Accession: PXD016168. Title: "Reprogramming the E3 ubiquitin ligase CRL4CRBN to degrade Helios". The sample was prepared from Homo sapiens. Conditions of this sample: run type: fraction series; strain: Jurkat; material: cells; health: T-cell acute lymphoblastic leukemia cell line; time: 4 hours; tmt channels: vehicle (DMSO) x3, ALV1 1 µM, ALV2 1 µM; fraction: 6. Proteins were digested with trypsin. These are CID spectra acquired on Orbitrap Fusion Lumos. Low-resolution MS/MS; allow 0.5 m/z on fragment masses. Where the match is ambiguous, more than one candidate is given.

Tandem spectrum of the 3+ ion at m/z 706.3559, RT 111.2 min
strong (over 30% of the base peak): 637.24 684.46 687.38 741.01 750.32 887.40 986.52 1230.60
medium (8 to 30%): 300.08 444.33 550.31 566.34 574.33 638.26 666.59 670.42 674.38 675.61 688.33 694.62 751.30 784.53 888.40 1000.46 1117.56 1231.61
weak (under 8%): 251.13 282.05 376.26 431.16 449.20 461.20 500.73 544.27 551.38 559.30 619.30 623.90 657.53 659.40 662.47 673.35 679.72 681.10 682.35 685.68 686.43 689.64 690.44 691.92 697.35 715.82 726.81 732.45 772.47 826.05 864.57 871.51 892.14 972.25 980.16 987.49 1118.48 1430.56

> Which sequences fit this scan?
(+229.16)-C(+57.02)AIIPSDMLHISTNC(+57.02)R - 99%

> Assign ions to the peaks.
y3-H2O	431.16
y7(2+)	444.33
y3	449.20
b2	461.20
y8(2+)	500.73
y4	550.31
y4+i	551.38
b8(2+)	559.30
y9(2+)	566.34
b3	574.33
y5-H2O	619.30
y10(2+)	623.90
y5	637.24
y5+i	638.26
a4	659.40
b4-NH3	670.42
b10-H2O(2+)	675.61
b10(2+)	684.46
b4	687.38
b4+i	688.33
y12(2+)	715.82
b11(2+)	741.01
y6	750.32
y6+i	751.30
y13(2+)	772.47
b5 or b12(2+)	784.53
b13-H2O(2+)	826.05
y15(2+)	864.57
b6	871.51
y7	887.40
y7+i	888.40
b14(2+)	892.14
b7	986.52
b7+i	987.49
y8	1000.46
b8	1117.56
b8+i	1118.48
b9	1230.60
b9+i	1231.61
y12	1430.56

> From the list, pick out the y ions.
y3, y4, y5, y6, y7, y8, y9, y10, y12, y13 and y15.

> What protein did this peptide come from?
Protein BANP (BANP, Q8N9N5), residues 231 to 246.

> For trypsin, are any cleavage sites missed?
Missed cleavages: none.

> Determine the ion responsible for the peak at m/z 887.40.
m/z 887.40: y7, the last 7 residues (HISTNCR), charge 1+.